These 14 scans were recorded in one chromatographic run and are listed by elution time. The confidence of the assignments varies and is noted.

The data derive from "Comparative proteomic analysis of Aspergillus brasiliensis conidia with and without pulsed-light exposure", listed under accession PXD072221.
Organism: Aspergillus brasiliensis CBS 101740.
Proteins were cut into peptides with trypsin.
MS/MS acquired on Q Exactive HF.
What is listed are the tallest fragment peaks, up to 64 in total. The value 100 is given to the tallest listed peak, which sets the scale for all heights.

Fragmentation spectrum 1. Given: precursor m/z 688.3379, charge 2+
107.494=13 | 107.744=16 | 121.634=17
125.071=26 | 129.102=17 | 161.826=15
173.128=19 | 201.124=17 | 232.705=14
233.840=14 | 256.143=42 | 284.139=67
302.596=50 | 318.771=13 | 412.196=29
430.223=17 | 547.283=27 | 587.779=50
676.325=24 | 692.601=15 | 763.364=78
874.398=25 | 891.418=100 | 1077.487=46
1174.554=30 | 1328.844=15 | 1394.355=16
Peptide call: LSPWQSESTSPR picked at isotope +1 99%
Elemental formula: C59H91N17O21; Share of listed intensity explained: 68%; Bond coverage: 6 of 11; Organism: Aspergillus brasiliensis
Peak labels: a2 = 173.13 | b2 = 201.12 | int PW-CO = 256.14 | int PW = 284.14 | int PWQ = 412.20 | y5 = 547.28 | y10^2 = 587.78 | y6 = 676.33 | y7 = 763.36 | y8-NH3 = 874.40 | y8 = 891.42 | y9 = 1077.49 | y10 = 1174.55

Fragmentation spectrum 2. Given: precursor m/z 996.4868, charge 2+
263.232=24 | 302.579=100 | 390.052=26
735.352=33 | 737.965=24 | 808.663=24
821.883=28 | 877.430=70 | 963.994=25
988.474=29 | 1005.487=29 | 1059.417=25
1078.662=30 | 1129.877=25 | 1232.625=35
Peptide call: ELSTAEQNLQAANSASASAK picked at isotope +1 60%; or another sequence or form 40%
Peak labels: y8 = 735.35 | y10 = 877.43 | y11-NH3 = 988.47 | y11 = 1005.49 | y13 = 1232.63

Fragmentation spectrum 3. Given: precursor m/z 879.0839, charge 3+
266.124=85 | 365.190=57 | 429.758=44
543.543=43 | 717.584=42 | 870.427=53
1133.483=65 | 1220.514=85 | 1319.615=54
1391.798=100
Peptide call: WDRVEIAM[Oxidation]QGIVSGEGEESSDPVK picked at isotope +1 50%; or W[Oxidation]DRVEIAMQGIVSGEGEESSDPVK picked at isotope +1 10%; or another sequence or form 40%
The peaks do not settle the modification site.
Peak labels (top candidate): y11 = 1133.48 | y12 = 1220.51 | y13 = 1319.62

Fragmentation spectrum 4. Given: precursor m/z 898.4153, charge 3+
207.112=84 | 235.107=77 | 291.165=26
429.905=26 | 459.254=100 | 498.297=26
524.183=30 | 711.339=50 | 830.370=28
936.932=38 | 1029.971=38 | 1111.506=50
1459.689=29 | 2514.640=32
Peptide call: AYVNGEWVDAQSGQTFEVHDPASGK picked at isotope +1 80%; or AYVN[Deamidated]GEWVDAQSGQTFEVHDPASGK 10%
Deamidation and a 13C precursor both add about 1 Da.
Organism: Aspergillus brasiliensis
Peak labels (top candidate): a2 = 207.11 | b2 = 235.11 | y3 = 291.17 | y5 = 459.25 | y7 = 711.34 | y18^2 = 936.93 | y19^2 = 1029.97 | y14 = 1459.69

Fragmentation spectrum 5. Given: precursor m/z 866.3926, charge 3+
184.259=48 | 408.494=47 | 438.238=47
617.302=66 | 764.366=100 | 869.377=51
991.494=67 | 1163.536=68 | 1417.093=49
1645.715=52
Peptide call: LQ[Deamidated]QEQEQFDSAQGDNLFDQQAR picked at isotope +1 15%; or LQQEQEQFDSAQGDNLFDQQAR picked at isotope +2 10%; or LQQEQ[Deamidated]EQFDSAQGDNLFDQQAR picked at isotope +1 10%; or LQQEQEQ[Deamidated]FDSAQGDNLFDQQAR picked at isotope +1 10%; or another sequence or form 55%
Deamidation and a 13C precursor both add about 1 Da.
Peak labels (top candidate): y5 = 617.30 | y6 = 764.37 | y8 = 991.49 | y10 = 1163.54

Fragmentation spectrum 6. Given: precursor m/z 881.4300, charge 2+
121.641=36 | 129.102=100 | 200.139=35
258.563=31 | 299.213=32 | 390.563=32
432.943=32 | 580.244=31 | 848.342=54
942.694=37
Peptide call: AKVDEALSVYDEYMK picked at isotope +1 60%; or another sequence or form 40%
Peak labels: y1-H2O = 129.10 | b2 = 200.14 | b3 = 299.21 | y6 = 848.34

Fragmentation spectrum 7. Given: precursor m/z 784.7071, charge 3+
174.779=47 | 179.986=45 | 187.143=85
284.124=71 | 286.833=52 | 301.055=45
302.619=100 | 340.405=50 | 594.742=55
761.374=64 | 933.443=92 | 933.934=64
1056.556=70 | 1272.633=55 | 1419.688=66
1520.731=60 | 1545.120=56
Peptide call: AATGWSAWTFDTWDTEHLKK picked at isotope +1 60%; or another sequence or form 40%
Peak labels: y8 = 1056.56 | y10 = 1272.63 | y11 = 1419.69 | y12 = 1520.73

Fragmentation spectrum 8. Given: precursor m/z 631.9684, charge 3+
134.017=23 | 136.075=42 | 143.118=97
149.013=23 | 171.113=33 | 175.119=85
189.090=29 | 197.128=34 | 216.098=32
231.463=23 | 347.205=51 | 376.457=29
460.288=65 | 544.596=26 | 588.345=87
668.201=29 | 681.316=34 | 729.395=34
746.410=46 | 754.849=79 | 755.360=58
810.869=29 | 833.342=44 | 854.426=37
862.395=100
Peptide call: GLSQFDYLSDSAQIATR plus a sodium ion in place of a proton (+21.982 Da), site not determined 90%
Organism: Aspergillus brasiliensis
Peak labels: Y immonium = 136.08 | a2 = 143.12 | b2 = 171.11 | y1 = 175.12 | int SQ = 216.10 | y3 = 347.21 | y4 = 460.29 | y5 = 588.35 | y12^2 = 681.32 | y7-NH3 = 729.40 | y7 = 746.41 | y13^2 = 754.85 | b7 = 833.34 | y15^2 = 862.40

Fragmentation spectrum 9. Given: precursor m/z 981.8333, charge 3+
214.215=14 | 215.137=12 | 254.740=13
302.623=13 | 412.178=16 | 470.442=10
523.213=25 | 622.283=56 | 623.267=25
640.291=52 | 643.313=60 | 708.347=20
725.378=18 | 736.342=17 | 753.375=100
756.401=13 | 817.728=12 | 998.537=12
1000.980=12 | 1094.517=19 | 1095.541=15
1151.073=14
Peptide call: TIAADGLIWGDNGEVM[Oxidation]GKVELIPQNER picked at isotope +2 35%; or TIAADGLIWGDN[Deamidated]GEVM[Oxidation]GKVELIPQNER picked at isotope +1 25%; or another sequence or form 40%
Deamidation and a 13C precursor both add about 1 Da.
Peak labels (top candidate): b2 = 215.14 | y5 = 643.31 | y6 = 756.40 | b10 = 998.54 | y18^2 = 1000.98 | b11-H2O = 1095.54

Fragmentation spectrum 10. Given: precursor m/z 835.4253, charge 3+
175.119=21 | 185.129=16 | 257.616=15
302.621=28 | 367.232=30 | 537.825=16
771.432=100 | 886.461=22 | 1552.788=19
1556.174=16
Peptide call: ALISIVGESPDATNM[Oxidation]TDPSALVER picked at isotope +2 55%; or another sequence or form 45%
Peak labels: y1 = 175.12 | b2 = 185.13 | b4-H2O = 367.23 | y7 = 771.43 | y8 = 886.46 | b16-CH4SO = 1552.79

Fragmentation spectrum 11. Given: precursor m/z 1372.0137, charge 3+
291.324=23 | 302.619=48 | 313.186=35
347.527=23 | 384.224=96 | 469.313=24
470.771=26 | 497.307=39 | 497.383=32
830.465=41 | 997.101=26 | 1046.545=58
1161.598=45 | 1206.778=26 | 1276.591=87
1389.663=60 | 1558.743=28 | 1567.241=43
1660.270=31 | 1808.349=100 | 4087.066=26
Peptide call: AIAQIPSLADQ[Deamidated]RPPVGEC[Carbamidomethyl]IDYSELVLDDTDNLVEISR picked at isotope +1 55%; or another sequence or form 45%
Peak labels: int IAQ = 313.19 | b4 = 384.22 | a5 = 469.31 | b5 = 497.31 | y7 = 830.47 | y9 = 1046.55 | y11 = 1276.59 | y12 = 1389.66 | y27-NH3^2 = 1558.74 | y27^2 = 1567.24 | y29^2 = 1660.27

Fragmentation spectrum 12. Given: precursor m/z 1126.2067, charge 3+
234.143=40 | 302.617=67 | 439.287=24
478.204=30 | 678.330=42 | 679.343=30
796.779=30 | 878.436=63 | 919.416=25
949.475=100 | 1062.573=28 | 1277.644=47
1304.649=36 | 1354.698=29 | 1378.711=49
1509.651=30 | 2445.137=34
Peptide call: EATVSDSDKPYSEVLDNFTSQLASLSLEDSK picked at isotope +1 60%; or another sequence or form 40%
Peak labels: y2 = 234.14 | y4 = 478.20 | y6 = 678.33 | y8 = 878.44 | y9 = 949.48 | y10 = 1062.57 | y12 = 1277.64 | y13 = 1378.71

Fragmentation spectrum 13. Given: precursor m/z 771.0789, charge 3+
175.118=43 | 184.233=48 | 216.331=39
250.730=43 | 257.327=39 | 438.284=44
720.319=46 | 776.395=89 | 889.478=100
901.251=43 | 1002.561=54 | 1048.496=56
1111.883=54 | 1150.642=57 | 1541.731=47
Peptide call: NFKDQSIASGLFLLDVLNGMK picked at isotope +1 90%
Elemental formula: C104H168N26O31S; Share of listed intensity explained: 37%; Bond coverage: 4 of 20; Organism: Aspergillus brasiliensis
Peak labels: y7 = 776.40 | y8 = 889.48 | y9 = 1002.56 | b10 = 1048.50

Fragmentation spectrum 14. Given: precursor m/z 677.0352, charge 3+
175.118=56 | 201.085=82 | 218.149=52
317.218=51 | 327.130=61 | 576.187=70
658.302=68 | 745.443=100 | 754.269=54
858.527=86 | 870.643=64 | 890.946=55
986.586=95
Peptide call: ESGAEALIAEAGALDLSLVAK picked at isotope +1 90%
Elemental formula: C88H150N22O32; Share of listed intensity explained: 67%; Bond coverage: 6 of 20; Organism: Aspergillus brasiliensis
Peak labels: int AE = 201.09 | y2 = 218.15 | y3 = 317.22 | b4-H2O = 327.13 | b7 = 658.30 | y7 = 745.44 | y8 = 858.53 | y10 = 986.59